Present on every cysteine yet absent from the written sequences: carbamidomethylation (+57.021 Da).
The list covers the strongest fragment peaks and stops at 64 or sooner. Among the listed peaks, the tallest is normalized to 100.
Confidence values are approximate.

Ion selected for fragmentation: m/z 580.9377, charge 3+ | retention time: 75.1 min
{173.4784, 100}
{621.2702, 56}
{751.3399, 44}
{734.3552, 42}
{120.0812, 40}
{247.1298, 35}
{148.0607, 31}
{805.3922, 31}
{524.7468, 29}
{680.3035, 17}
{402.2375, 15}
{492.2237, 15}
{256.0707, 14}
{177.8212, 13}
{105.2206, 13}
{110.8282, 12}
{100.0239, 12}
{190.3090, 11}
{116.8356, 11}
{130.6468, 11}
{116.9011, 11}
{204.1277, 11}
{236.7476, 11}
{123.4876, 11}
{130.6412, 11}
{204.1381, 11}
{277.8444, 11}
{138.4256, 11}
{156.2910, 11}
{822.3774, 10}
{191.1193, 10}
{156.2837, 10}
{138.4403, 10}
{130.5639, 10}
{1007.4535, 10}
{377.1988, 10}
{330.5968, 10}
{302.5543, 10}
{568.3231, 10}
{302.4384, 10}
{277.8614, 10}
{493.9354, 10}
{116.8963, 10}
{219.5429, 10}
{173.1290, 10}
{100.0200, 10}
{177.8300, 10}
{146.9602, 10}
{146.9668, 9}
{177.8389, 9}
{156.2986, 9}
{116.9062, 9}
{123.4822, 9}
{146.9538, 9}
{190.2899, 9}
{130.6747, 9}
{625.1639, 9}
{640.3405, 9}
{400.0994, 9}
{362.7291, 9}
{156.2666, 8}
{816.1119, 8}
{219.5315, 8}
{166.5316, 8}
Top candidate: AHVADADAANALEDAMR, 99%
Modifications: none
Chemical formula: C70H113N23O27S
Precursor error: +0.9 ppm
Matched intensity: 24%
Backbone bonds with an ion: 8 of 16
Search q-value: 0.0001
Protein's organism: Nitratidesulfovibrio vulgaris
Observed mass: 1739.791 Da
Order not fixed by the main ion series: A1-D7, A15-R17
Annotated peaks: [(621.27, "y5"), (751.34, "b8"), (734.36, "y6"), (805.39, "y7"), (680.30, "b7"), (492.22, "y4"), (822.38, "b9"), (1007.45, "b11"), (377.20, "y3")]

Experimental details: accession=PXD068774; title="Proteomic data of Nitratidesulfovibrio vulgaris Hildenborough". The sample was sourced from Nitratidesulfovibrio vulgaris str. Hildenborough. The peptides result from digestion with trypsin. Acquisition details: instrument Orbitrap Fusion, fragmentation HCD.